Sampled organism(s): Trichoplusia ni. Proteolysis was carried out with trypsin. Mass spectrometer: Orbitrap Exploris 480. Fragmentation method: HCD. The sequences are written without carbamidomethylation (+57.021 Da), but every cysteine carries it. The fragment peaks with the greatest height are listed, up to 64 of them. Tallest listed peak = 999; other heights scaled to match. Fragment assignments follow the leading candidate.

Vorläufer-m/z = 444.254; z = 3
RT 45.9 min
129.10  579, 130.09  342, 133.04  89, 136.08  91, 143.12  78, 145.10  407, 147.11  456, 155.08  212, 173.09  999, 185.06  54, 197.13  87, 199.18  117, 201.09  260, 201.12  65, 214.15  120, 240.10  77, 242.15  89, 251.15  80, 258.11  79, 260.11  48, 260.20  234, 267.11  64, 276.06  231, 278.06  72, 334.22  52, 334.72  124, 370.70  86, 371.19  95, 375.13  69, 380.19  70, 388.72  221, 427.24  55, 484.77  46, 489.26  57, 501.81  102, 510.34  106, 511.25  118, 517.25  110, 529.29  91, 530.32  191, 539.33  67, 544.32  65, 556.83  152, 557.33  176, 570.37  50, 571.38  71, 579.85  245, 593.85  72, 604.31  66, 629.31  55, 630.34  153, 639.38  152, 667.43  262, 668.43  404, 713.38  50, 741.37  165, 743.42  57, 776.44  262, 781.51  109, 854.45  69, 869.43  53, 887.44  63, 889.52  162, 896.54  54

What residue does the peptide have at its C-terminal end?
Lysine, symbol K.

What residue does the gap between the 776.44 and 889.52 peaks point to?
Gap 113.08: leucine or isoleucine (L/I), residue mass 113.08.

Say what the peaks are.
y1 147.11, y2 260.20, y4 510.34, y5 639.38, y6 776.44, y6 2+ 388.72, y7 889.52, y8 2+ 501.81, b2 201.09, y1-H2O 129.10, y1-NH3 130.09, y9-H2O 2+ 556.83, y9-NH3 2+ 557.33, a2 173.09, int(EQL) 371.19, int(IHE) 380.19, int(IHEH) 517.25

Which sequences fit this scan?
AEQLIHEHIIK
Assignment confidence: 0.99

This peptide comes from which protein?
Protein purity of essence (LOC113494523, A0A7E5VK81), residues 1325 to 1335.

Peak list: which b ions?
b2.

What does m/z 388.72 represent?
What appears at m/z 388.72 is y6 2+, namely the last 6 residues (HEHIIK), charge 2+.

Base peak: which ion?
m/z 173.09, ion a2, the first 2 residues (AE), charge 1+, minus CO.